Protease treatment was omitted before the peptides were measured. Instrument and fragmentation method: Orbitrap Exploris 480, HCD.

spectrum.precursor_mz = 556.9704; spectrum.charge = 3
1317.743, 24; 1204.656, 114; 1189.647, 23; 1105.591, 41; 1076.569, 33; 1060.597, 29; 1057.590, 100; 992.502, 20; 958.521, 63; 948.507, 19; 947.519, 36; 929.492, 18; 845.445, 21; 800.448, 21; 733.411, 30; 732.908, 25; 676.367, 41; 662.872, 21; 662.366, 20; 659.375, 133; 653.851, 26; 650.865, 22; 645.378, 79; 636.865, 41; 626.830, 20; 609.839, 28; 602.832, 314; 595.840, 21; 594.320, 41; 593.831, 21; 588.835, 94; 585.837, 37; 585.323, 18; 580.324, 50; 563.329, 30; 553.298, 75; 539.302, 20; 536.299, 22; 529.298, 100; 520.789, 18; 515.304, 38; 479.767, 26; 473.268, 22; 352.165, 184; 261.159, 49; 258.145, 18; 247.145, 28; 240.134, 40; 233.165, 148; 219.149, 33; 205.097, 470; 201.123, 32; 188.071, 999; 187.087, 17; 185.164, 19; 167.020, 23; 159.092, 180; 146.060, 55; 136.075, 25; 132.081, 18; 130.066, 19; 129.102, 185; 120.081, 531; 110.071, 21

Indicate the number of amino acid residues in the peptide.
Residue count: 13.

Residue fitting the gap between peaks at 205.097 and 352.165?
Gap 147.068: phenylalanine (F), residue mass 147.068.

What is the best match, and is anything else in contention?
KESKKEDLVFIFW, 0.99

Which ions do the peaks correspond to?
120.081 (imm F) | 159.092 (imm W) | 187.087 (y1-18) | 205.097 (y1) | 219.149 (internal-VF-28) | 233.165 (internal-FI-28) | 240.134 (b2-18) | 247.145 (internal-VF) | 258.145 (b2) | 261.159 (internal-FI) | 352.165 (y2) | 473.268 (b4) | 479.767 (b8(2+)) | 520.789 (b9-17(2+)) | 529.298 (b9(2+)) | 593.831 (b10-18(2+)) | 594.320 (b10-17(2+)) | 602.832 (b10(2+)) | 650.865 (b11-17(2+)) | 659.375 (b11(2+)) | 662.872 (y10(2+)) | 732.908 (b12(2+)) | 733.411 (b12(2+)+i) | 958.521 (b8) | 1057.590 (b9) | 1204.656 (b10) | 1317.743 (b11)

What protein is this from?
Cofilin-1 (CFL1, P23528, Homo sapiens), residues 92 to 104; it is shared, with other genes numbering 1.